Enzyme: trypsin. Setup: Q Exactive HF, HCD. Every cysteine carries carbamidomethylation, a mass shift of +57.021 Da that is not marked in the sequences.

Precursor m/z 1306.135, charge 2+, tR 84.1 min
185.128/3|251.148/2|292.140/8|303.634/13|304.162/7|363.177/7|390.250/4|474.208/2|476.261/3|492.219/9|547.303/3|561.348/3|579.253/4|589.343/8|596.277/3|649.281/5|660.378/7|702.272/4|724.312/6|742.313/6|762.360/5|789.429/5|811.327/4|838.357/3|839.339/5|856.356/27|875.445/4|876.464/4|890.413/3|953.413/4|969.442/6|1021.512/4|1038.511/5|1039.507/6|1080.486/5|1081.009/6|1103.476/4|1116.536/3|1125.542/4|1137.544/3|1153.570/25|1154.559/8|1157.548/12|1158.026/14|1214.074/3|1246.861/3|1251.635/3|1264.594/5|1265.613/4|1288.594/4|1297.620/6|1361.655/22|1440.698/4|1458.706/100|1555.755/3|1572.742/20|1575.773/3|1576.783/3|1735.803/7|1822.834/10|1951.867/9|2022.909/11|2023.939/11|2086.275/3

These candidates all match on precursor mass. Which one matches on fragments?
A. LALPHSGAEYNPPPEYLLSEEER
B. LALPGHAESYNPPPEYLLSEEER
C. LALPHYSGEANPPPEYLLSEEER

Result: B, LALPGHAESYNPPPEYLLSEEER.

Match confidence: 0.99
Annotated peaks:
| m/z | ion |
|---|---|
| 185.128 | b2+ |
| 292.140 | PGH internal |
| 304.162 | y2+ |
| 363.177 | PGHA internal |
| 492.219 | PGHAE internal |
| 561.348 | a6+ |
| 579.253 | PGHAES internal |
| 589.343 | b6+ |
| 649.281 | y5+ |
| 660.378 | b7+ |
| 762.360 | y6+ |
| 789.429 | b8+ |
| 875.445 | y7+ |
| 876.464 | b9+ |
| 1021.512 | b10-H2O+ |
| 1038.511 | y8+ |
| 1039.507 | b10+ |
| 1080.486 | y18++ |
| 1153.570 | b11+ |
| 1154.559 | b21++ |
| 1157.548 | y20++ |
| 1214.074 | y21++ |
| 1264.594 | y10+ |
| 1297.620 | precursor-NH3++ |
| 1361.655 | y11+ |
| 1440.698 | y12-H2O+ |
| 1458.706 | y12+ |
| 1555.755 | b15-H2O+ |
| 1572.742 | y13+ |
| 1735.803 | y14+ |
| 1822.834 | y15+ |
| 1951.867 | y16+ |
| 2022.909 | y17+ |